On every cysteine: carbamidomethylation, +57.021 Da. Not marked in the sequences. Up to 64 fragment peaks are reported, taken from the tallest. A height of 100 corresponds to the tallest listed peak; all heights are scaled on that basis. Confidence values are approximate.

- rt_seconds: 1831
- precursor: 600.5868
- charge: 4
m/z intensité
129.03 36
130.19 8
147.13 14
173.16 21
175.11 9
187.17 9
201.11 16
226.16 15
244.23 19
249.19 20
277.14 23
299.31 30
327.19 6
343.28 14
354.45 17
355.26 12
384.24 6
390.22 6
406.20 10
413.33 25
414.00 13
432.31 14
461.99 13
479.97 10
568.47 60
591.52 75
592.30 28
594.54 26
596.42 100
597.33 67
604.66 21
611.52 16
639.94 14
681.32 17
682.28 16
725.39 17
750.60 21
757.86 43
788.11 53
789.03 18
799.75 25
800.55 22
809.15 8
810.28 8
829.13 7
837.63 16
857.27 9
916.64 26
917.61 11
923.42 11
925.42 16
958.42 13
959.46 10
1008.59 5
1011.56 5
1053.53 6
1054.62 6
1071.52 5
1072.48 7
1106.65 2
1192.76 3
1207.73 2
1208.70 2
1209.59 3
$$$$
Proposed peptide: KPSAALPEQAKAPVADVEPKQPK (prob. 0.99)
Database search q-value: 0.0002
Source protein: Protein piccolo (Pclo, Q9QYX7)
Position in protein: 679-701
Precursor neutral mass: 2398.318 Da
Residues whose order the peaks leave open: S3-A4, A5-L6, P7-Q9, A10-K11, P13-V14, A15-D16, P19-Q21
Labelled peaks: 147.13 y1+ | 244.23 y2+ | 299.31 y5++ | 413.33 y7++ | 1011.56 y9+ | 1207.73 y11+ | 604.66 y11++ | 639.94 y12++ | 916.64 y17++ | 611.52 y17+++ | 1008.59 y19++ | 757.86 y22+++ | 226.16 b2+ | 384.24 b4+ | 568.47 b6+ | 461.99 b9++ | 1192.76 b12+ | 788.11 b16++ | 837.63 b17++ | 129.03 y1-H2O+ | 596.42 prec-H2O++++

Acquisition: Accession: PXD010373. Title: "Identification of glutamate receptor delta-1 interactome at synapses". Species of origin: Mus musculus. Sample conditions: strain: Swiss; material: brain synaptic membrane fraction; time: postnatal day 15; extract: immunoprecipitation, on-bead tryptic digest. Protease for the digest: trypsin. Peptides were fragmented with HCD and the spectra were recorded on Orbitrap Fusion Lumos. Fragment tolerance: 0.5 m/z.